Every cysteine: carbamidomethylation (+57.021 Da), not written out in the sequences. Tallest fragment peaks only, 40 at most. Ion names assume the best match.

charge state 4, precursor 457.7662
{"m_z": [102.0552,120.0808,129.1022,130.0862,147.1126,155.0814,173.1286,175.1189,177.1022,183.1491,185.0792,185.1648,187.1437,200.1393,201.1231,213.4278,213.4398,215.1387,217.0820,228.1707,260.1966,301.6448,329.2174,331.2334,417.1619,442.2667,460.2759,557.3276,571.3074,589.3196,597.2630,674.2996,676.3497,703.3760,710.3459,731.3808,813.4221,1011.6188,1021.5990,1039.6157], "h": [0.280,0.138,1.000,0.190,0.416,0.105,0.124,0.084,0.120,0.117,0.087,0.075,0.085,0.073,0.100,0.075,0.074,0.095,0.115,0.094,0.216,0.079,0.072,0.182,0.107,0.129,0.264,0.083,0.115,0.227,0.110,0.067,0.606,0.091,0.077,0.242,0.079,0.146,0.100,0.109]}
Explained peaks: [(147.1126, "y1"), (260.1966, "y2"), (331.2334, "y3"), (460.2759, "y4"), (589.3196, "y5"), (676.3497, "y6"), (228.1707, "b2"), (329.2174, "b3"), (557.3276, "b5"), (1039.6157, "b10"), (129.1022, "y1-H2O"), (130.0862, "y1-NH3"), (442.2667, "y4-H2O"), (571.3074, "y5-H2O"), (1021.5990, "b10-H2O"), (1011.6188, "a10"), (155.0814, "internal PG"), (173.1286, "internal VT-CO"), (187.1437, "internal TI-CO"), (201.1231, "internal VT"), (215.1387, "internal TI"), (217.0820, "internal SE"), (417.1619, "internal SEEA"), (102.0552, "imm E")]
Plausible peptides: {"KVTIDKPGLSLSEEALK": "very strong, 99%"}
Modified residues: none | Formula: C81H142N20O27 | Calculated monoisotopic mass: 1827.0353 Da | Error: +0.2 ppm | Cleavages seen: 10 of 16 | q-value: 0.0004 | Precursor neutral mass: 1827.036 Da | Residues whose order the peaks leave open: K1-V2, I4-D5, K6-S10

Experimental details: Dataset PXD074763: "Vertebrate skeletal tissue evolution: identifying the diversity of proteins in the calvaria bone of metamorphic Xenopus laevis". Sampled organism(s): Xenopus laevis. Experimental condition: material: calvaria bone (frontoparietal); time: stage NF60 (metamorphic tadpole). Digestion of the proteins employed trypsin. The mass spectrometer was Q Exactive HF-X. The peak lists were processed by MaxQuant, which moves fragments of known charge to their 1+ m/z.